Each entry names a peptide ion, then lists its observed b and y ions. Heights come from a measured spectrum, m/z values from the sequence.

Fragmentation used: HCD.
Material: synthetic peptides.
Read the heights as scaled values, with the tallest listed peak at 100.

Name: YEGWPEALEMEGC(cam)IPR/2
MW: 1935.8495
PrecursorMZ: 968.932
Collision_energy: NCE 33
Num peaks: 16
175.119 11 y1
272.172 14 y2
293.113 40 b2
350.135 38 b3
536.214 2 b4
545.286 2 y4
602.308 19 y5
701.329 6 y12(2+)
731.350 7 y6
862.391 19 y7
991.434 27 y8
1104.518 16 y9
1175.555 23 y10
1304.597 9 y11
1401.650 100 y12
1644.751 4 y14

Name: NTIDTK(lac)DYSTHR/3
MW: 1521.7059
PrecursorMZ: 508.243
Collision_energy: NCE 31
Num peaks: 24
156.593 2 y2(2+)
175.119 86 y1
216.098 50 b2
250.632 15 y4(2+)
312.178 26 y2
329.182 8 b3
332.164 25 y5(2+)
389.678 1 y6(2+)
413.226 33 y3
430.703 9 b7(2+)
444.209 1 b4
489.736 33 y7(2+)
500.258 100 y4
512.235 4 b8(2+)
540.259 40 y8(2+)
545.257 5 b5
597.773 59 y9(2+)
654.315 32 y10(2+)
663.321 53 y5
704.839 7 y11(2+)
778.348 73 y6
978.464 16 y7
1079.512 15 y8
1194.539 9 y9

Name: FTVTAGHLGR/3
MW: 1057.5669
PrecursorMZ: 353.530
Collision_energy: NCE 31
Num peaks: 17
175.119 25 y1
232.140 21 y2
241.645 26 y4(2+)
249.123 25 b2
270.156 34 y5(2+)
305.675 35 y6(2+)
345.224 36 y3
348.192 6 b3
356.198 83 y7(2+)
405.733 55 y8(2+)
449.239 2 b4
456.257 11 y9(2+)
482.283 7 y4
539.305 52 y5
577.298 4 b6
610.342 85 y6
711.390 100 y7

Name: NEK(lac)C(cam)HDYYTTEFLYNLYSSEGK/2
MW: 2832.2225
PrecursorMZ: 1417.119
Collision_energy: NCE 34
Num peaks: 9
204.134 34 y2
333.177 26 y3
420.209 47 y4
444.209 29 b3
507.241 100 y5
670.304 73 y6
783.388 30 y7
897.431 38 y8
1060.495 27 y9

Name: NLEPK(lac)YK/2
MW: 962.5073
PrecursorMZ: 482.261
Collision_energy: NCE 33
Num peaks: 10
147.113 19 y1
228.134 33 b2
304.176 7 y4(2+)
310.176 17 y2
357.177 14 b3
409.208 31 b6(2+)
510.292 21 y3
607.345 100 y4
736.388 20 y5
849.472 2 y6